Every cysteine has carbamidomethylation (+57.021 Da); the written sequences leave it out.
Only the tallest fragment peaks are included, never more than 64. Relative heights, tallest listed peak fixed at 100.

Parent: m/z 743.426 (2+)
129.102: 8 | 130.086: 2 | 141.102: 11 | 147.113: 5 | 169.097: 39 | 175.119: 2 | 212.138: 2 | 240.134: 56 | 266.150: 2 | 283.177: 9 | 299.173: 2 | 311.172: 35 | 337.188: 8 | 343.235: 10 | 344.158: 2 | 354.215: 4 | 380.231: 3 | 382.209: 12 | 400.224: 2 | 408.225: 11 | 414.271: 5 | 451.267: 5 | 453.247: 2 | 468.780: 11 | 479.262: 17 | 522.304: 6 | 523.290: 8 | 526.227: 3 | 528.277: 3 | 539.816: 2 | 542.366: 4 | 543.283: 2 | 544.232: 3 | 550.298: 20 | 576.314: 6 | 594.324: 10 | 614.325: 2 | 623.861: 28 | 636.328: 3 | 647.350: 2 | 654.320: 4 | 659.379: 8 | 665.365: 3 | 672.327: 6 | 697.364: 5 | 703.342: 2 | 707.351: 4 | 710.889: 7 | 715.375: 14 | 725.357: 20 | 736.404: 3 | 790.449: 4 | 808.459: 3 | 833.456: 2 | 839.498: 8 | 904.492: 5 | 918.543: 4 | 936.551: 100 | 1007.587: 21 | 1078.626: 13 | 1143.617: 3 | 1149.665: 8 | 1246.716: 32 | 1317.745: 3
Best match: PAAPAAAPPAEKAPVK
Estimated confidence: 0.99
Other possibilities: nothing close
Modifications: none
Theoretical neutral mass: 1484.8351 Da
Share of listed intensity explained: 79%
Cleavages seen: 11 of 15
Species: Homo sapiens
Stretches of unproven order: P1-A2, P9-E11, P14-V15
Peaks accounted for: y1 (147.113), y3 (343.235), y4 (414.271), y5 (542.366), y8 (839.498), y9 (936.551), y9^2 (468.780), y10 (1007.587), y11 (1078.626), y11^2 (539.816), y12 (1149.665), y13 (1246.716), y13^2 (623.861), y14 (1317.745), y14^2 (659.379), b2 (169.097), b3 (240.134), b4 (337.188), b5 (408.225), b6 (479.262), b7 (550.298), b8 (647.350), b13 (1143.617), y1-H2O (129.102), y1-NH3 (130.086), y9-H2O (918.543), b12-NH3^2 (528.277), a2 (141.102), a3 (212.138), a5 (380.231), a6 (451.267), a7 (522.304), int(APP) (266.150), int(AAPA) (311.172), int(PPAEK) (523.290), int(PPAEKA) (594.324)

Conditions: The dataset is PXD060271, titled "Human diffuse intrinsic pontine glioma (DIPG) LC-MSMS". Species of origin: Homo sapiens. Protein digestion was performed with trypsin. The mass spectrometer used was Q Exactive HF, with HCD as the fragmentation method.